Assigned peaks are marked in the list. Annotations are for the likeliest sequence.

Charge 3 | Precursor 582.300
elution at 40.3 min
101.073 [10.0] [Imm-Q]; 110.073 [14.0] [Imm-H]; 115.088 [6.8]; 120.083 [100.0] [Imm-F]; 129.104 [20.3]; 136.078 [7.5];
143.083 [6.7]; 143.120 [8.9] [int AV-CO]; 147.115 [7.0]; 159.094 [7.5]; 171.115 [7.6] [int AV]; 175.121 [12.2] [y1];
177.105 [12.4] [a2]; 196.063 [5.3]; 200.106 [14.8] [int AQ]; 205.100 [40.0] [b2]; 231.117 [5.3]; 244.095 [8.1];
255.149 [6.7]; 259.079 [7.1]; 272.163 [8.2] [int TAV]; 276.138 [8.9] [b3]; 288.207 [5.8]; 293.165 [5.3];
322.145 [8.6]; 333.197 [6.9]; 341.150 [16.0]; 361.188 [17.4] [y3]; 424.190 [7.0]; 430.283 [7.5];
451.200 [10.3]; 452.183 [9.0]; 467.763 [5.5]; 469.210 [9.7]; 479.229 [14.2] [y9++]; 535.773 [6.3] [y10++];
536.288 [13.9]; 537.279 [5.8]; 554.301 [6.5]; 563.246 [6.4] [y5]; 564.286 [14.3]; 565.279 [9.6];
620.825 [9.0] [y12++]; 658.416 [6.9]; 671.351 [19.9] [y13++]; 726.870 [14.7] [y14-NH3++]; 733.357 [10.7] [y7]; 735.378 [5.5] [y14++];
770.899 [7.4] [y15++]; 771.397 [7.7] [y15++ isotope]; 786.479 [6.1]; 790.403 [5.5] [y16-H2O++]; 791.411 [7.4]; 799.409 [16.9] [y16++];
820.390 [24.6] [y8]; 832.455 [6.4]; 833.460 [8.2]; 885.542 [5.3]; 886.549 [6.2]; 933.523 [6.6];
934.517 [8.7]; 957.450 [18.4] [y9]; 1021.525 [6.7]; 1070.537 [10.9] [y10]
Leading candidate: FGAQTAVLHSGLSDGER
Chance of being right: 99%
Mods: none
Cleavages seen: 12 of 16
Observed mass: 1743.878 Da

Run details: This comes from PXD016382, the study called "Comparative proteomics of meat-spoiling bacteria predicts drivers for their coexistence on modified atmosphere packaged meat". Conditions of this sample: material: bacterial cells; medium: meat simulation medium; time: exponential growth phase. Proteolysis was carried out with trypsin. Fragment spectra were generated by HCD and measured on Q Exactive HF-X.